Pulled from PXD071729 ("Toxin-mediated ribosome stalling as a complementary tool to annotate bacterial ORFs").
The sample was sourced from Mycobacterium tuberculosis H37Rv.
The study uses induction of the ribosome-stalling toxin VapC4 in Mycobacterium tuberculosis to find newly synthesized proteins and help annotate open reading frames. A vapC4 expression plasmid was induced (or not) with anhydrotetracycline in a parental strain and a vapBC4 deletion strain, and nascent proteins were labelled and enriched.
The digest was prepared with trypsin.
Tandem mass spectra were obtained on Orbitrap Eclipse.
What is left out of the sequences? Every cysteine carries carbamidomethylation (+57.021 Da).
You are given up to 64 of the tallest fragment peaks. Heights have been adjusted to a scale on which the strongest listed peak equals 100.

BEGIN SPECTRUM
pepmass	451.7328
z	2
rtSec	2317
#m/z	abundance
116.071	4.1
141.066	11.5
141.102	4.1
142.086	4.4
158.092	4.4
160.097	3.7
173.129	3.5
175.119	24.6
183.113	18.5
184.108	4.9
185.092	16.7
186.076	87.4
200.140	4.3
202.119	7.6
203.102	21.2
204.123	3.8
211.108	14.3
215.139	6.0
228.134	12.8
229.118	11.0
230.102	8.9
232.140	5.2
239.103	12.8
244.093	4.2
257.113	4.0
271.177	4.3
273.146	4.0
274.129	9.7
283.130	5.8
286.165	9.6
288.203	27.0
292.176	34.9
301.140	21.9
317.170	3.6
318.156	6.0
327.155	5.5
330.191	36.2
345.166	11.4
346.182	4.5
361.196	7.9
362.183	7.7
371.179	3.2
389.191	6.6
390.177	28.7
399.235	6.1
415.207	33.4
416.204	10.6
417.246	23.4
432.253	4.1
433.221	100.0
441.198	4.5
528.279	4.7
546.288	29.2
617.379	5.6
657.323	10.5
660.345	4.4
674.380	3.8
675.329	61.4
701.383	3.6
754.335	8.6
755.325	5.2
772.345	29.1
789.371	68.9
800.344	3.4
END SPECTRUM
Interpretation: LNEEELR (confident, 99%)
Molecular formula: C37H63N11O15 | Calculated monoisotopic mass: 901.4505 Da | Explained intensity: 34% | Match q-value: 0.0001 | Protein match: Putative S-adenosyl-L-methionine-dependent methyltransferase Rv0731c (Rv0731c, P9WFI5) | Location: 228-234 | Protein's organism: Mycobacterium tuberculosis | Precursor neutral mass: 901.451 Da | Residues whose order the peaks leave open: none
Fragment matches:
789.371 y6+
675.329 y5+
546.288 y4+
772.345 y6-NH3+
288.203 y2+
175.119 y1+
417.246 y3+
211.108 b2-NH3+
228.134 b2+
657.323 y5-H2O+
399.235 y3-H2O+
528.279 y4-H2O+
158.092 y1-NH3+
271.177 y2-NH3+
200.140 a2+